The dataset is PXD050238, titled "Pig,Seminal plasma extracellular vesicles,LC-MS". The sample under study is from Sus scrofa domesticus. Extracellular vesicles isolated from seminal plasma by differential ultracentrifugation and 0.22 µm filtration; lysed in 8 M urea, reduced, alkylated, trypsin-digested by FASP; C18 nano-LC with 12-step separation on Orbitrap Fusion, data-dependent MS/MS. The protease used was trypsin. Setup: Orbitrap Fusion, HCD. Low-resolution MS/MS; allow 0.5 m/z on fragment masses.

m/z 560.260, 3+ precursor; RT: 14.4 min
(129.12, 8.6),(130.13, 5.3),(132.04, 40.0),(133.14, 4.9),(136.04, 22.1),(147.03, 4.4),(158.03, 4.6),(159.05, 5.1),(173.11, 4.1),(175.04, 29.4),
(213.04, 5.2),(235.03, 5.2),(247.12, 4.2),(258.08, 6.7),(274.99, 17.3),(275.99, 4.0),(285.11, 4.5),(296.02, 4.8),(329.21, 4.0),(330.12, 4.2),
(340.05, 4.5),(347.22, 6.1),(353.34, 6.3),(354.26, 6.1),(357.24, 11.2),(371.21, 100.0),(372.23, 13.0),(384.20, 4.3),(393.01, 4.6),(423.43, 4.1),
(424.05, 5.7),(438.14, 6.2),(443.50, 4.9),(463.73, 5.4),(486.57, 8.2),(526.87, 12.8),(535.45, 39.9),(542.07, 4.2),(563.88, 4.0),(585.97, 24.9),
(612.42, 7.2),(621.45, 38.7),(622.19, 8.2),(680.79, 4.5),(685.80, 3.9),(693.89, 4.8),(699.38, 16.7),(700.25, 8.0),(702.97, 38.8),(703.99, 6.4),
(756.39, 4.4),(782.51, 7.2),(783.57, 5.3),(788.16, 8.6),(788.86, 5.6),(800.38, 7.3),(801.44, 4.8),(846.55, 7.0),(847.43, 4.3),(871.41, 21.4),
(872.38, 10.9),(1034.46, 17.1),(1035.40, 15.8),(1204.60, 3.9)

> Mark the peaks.
y3 371.21, y10 2+ 535.45, y13 2+ 702.97, y12 2+ 621.45, y1 175.04, y11 2+ 585.97, Imm-Y 136.04, b2 274.99, y3 M+1 372.23, y6 2+ or y10 3+ 357.24, y9 2+ 486.57, b2-NH3 258.08, b3 438.14, y1-NH3 158.03, a2 247.12

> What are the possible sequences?
NC[Carbamidomethyl]YATPSGDRADPVR - 99%